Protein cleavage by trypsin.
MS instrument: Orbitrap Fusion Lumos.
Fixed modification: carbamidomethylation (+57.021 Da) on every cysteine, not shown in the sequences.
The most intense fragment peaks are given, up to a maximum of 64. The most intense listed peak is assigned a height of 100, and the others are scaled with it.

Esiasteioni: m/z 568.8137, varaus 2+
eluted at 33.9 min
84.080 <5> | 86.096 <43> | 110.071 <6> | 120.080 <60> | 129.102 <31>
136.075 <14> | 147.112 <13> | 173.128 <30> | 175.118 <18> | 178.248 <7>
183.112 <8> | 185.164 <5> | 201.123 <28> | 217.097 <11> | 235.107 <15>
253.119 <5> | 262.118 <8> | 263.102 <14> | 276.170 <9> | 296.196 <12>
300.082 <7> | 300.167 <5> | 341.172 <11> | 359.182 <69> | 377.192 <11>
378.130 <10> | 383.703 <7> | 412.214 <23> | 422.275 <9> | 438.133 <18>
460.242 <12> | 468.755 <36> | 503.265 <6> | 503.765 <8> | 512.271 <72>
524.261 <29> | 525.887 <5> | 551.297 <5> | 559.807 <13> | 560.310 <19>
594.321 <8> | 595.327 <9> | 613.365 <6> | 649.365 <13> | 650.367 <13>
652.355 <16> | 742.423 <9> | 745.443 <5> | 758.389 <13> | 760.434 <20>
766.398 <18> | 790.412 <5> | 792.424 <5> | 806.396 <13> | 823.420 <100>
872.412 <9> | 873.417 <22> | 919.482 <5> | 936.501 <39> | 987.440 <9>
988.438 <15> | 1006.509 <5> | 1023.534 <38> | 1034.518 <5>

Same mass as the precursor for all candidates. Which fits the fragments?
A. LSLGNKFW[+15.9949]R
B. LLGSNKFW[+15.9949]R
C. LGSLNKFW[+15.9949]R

Answer A: LSLGNKFW[+15.9949]R. Matching the b and y ions to the spectrum gives 15 for A, 10 for B and 10 for C.

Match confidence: 90%
Interpreted peaks:
K-NH3 immonium: 84.080
L/I immonium: 86.096
F immonium: 120.080
a2: 173.128
y1: 175.118
b2-H2O: 183.112
b2: 201.123
internal KF: 276.170
b3-H2O: 296.196
internal GNK: 300.167
y2-H2O: 359.182
y2: 377.192
y5++: 383.703
y6++: 412.214
y7-NH3++: 460.242
y7++: 468.755
y8-H2O++: 503.265
y8++: 512.271
y3: 524.261
precursor-H2O++: 559.807
b6: 613.365
y4: 652.355
b7-H2O: 742.423
b7: 760.434
y5: 766.398
y6-NH3: 806.396
y6: 823.420
y7-NH3: 919.482
y7: 936.501
y8-NH3: 1006.509
y8: 1023.534